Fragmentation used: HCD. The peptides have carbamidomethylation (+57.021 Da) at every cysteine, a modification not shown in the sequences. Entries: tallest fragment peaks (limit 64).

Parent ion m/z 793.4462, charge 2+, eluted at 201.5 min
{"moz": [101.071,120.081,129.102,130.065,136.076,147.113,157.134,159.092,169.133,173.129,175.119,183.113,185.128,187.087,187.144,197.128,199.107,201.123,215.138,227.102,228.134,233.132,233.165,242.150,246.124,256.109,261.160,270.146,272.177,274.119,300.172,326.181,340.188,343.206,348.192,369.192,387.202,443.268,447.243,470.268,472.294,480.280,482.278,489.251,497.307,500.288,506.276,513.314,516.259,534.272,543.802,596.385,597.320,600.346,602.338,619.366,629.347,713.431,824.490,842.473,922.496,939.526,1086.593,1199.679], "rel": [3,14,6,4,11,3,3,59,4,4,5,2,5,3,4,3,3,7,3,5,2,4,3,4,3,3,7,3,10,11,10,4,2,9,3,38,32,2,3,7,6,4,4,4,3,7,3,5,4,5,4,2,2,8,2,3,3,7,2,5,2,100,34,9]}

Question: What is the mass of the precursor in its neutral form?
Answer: Computed: 1584.878 Da. Method: (m/z − 1.00728) × 2.

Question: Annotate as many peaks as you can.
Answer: 175.119 (y1 +R), 343.206 (y3 +PA), 513.314 (y5 +GL), 600.346 (y6 +S), 713.431 (y7 +L), 842.473 (y8 +E), 939.526 (y9 +P), 470.268 (y9++), 1086.593 (y10 +F), 543.802 (y10++), 1199.679 (y11 +L), 201.123 (b2 +LS), 387.202 (b3 +W), 500.288 (b4 +L), 326.181 (y3-NH3), 922.496 (y9-NH3), 183.113 (b2-H2O), 369.192 (b3-H2O), 482.278 (b4-H2O), 629.347 (b5-H2O), 173.129 (a2), 472.294 (a4), 199.107 (PE-CO internal), 227.102 (PE internal), 233.165 (LF-CO internal), 246.124 (SW-CO internal), 256.109 (SW-H2O internal), 261.160 (LF internal), 272.177 (WL-CO internal), 274.119 (SW internal), 300.172 (WL internal), 340.188 (PEL internal), 447.243 (WLF internal), 534.272 (SWLF internal), 597.320 (PELSGL internal), 120.081 (F immonium), 159.092 (W immonium)

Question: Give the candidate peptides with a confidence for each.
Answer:
1. LSWLFPELSGLPAR - very strong

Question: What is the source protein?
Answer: Putative hydroxypyruvate isomerase (HYI, Q5T013), residues 10 to 23.

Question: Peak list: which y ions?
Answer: y1, y3, y5, y6, y7, y8, y9, y10 and y11.

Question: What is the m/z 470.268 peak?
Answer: m/z 470.268 is labelled y9++, which refers to the last 9 residues (PELSGLPAR), charge 2+.

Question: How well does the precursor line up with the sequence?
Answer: Theoretical m/z 793.4405; mass error +7.2 ppm.